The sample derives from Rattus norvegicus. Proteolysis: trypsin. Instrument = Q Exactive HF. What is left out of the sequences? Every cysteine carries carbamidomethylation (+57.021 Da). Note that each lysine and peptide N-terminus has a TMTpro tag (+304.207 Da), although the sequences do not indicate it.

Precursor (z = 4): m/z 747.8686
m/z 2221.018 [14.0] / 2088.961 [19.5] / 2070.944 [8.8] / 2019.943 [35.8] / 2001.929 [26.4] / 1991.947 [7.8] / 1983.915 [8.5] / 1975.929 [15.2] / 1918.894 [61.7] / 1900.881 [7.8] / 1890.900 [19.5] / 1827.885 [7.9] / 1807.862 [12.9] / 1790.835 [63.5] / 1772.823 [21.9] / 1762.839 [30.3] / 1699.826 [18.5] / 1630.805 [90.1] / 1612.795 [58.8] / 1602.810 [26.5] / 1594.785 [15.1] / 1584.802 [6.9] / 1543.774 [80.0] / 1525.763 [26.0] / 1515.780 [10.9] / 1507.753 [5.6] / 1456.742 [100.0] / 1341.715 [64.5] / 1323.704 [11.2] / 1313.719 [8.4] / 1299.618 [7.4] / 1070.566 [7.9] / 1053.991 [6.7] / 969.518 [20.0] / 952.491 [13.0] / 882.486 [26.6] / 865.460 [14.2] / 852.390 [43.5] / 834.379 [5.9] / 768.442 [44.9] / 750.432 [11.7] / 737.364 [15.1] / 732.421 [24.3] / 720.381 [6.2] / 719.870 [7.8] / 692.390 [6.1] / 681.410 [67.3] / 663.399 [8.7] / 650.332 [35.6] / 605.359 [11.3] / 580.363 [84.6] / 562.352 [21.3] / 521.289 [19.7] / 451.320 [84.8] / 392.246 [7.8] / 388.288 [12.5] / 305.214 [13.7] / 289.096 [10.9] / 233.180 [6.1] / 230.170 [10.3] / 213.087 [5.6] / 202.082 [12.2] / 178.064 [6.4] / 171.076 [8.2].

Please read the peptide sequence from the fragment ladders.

The neutral mass is 2987.445 Da for the 4+ precursor at m/z 747.8686.

y series | from C-terminus | start H2O + H+ (19.018):
y1 451.320: +432.302 = K(+304.21)
y2 580.363: +129.043 = E
y3 681.410: +101.047 = T
y4 768.442: +87.032 = S
y5 882.486: +114.044 = N
y6 969.518: +87.032 = S
y7 1070.566: +101.048 = T
Step from the last y ion to MH+: 1917.89 = a gap of unknown composition

b series, read from the N-terminus, beginning at a proton (1.007):
b1 392.246: +391.239 = S with the terminal +304.21
b2 521.289: +129.043 = E
b3 650.332: +129.043 = E
b4 737.364: +87.032 = S
b5 852.390: +115.026 = a mass that would fit D
b7 1341.715: +489.325 = a gap that fits G + K(+304.21) (order open)
b8 1456.742: +115.027 = D
b9 1543.774: +87.032 = S
b10 1630.805: +87.031 = S
b11 1790.835: +160.030 = C(+57.02)
b12 1918.894: +128.059 = Q
b13 2019.943: +101.049 = T
b15 2221.018: +201.075 = a gap that fits N + S (order open)

Together the steps give SEES[115.026 Da][489.325 Da]DSSCQTSNSTEK, with each open stretch written as its mass.

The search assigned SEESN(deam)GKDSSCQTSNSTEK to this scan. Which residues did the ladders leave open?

N(deam) accounts for the 115.026 gap (calc. 115.027).
GK(tmtpro) accounts for the 489.325 gap (calc. 489.324).
Calculated mass 2987.445 Da; observed 2987.445 Da.

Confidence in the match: high
Matched peaks:
  451.320 y1
  580.363 y2
  681.410 y3
  768.442 y4
  882.486 y5
  969.518 y6
  1070.566 y7
  392.246 b1
  521.289 b2
  650.332 b3
  737.364 b4
  852.390 b5
  1341.715 b7
  1456.742 b8
  1543.774 b9
  1630.805 b10
  1790.835 b11
  1918.894 b12
  2019.943 b13
  1053.991 b14++
  2221.018 b15
  562.352 y2-H2O
  663.399 y3-H2O
  750.432 y4-H2O
  865.460 y5-NH3
  952.491 y6-NH3
  834.379 b5-H2O
  1323.704 b7-H2O
  719.870 b8-H2O++
  1525.763 b9-H2O
  1612.795 b10-H2O
  1772.823 b11-H2O
  1900.881 b12-H2O
  2001.929 b13-H2O
  2088.961 b14-H2O
  1313.719 a7
  1515.780 a9
  1602.810 a10
  1762.839 a11
  1890.900 a12
  1991.947 a13
  202.082 internal SN
  289.096 internal CQ
  605.359 internal N(deam)GK
  692.390 internal SN(deam)GK
  720.381 internal N(deam)GKD
  305.214 tag ion